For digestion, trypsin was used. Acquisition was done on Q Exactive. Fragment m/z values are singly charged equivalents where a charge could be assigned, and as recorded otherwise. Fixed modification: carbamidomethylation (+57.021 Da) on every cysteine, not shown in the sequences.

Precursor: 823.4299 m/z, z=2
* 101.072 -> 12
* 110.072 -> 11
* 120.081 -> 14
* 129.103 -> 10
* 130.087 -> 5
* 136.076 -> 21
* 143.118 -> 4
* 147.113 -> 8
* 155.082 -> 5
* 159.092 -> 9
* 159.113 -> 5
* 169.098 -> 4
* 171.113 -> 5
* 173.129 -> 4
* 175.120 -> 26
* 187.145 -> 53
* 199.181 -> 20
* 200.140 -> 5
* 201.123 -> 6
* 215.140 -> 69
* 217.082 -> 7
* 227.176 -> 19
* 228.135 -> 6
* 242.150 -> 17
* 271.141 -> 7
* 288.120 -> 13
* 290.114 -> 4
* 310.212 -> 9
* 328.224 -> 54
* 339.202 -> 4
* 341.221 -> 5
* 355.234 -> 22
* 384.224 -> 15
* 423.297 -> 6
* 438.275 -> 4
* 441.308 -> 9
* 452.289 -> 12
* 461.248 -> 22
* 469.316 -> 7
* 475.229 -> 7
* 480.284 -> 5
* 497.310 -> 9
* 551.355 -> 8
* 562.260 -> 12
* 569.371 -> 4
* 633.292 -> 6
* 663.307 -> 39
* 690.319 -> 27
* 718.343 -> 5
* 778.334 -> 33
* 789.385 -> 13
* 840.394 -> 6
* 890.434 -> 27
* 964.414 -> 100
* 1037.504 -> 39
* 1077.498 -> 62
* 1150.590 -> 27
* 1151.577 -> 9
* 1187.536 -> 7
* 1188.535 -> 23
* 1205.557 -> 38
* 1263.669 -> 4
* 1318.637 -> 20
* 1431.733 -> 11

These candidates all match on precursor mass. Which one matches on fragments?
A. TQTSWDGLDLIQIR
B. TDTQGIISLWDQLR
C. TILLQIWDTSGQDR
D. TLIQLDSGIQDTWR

Candidate C.

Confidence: high, 99%
Ions assigned: 964.414: y8, 215.140: b2, 1077.498: y9, 328.224: b3, 187.145: a2, 663.307: y6, 1205.557: y10, 778.334: y7, 175.120: y1, 1188.535: y10-NH3, 355.234: LLQ internal, 1318.637: y11, 199.181: IL-CO internal, 227.176: IL internal, 242.150: LQ internal, 101.072: immonium Q, 562.260: y5, 1431.733: y12, 441.308: b4, 310.212: b3-H2O, 159.092: immonium W, 551.355: b5-H2O, 475.229: y4, 217.082: DT internal, 1187.536: y10-H2O, 423.297: b4-H2O, 569.371: b5